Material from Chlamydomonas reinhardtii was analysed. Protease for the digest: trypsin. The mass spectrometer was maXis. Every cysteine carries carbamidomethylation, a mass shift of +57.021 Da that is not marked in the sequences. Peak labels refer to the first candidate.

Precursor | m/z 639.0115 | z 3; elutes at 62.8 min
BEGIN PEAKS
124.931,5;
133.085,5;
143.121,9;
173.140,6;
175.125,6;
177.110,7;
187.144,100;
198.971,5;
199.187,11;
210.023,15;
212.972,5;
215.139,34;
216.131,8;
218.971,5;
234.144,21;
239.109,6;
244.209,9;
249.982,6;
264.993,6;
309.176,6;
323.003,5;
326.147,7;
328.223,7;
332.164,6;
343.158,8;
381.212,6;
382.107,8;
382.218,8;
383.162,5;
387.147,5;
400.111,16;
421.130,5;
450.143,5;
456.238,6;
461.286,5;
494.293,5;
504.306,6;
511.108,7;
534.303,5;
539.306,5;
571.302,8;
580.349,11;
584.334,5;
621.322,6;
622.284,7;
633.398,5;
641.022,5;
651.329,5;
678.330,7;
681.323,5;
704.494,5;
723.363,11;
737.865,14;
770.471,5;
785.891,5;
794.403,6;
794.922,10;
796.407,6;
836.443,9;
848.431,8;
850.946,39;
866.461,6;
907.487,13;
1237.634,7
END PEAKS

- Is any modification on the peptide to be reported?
  No modification to report.

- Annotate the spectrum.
  234.144 [y2 +SK]; 381.212 [y3 +F]; 494.293 [y4 +L]; 723.363 [y6 +ND]; 836.443 [y7 +L]; 907.487 [y8 +A]; 737.865 [y13++]; 794.403 [y14++ +I]; 850.946 [y15++ +L]; 215.139 [b2 +TL]; 328.223 [b3 +L]; 216.131 [y2-H2O]; 678.330 [y12-H2O++]; 785.891 [y14-NH3++]; 187.144 [a2]; 326.147 [int. THS]; 343.158 [int. LND]

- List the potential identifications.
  {"TLLITHSNQALNDLFSK": "near certain"}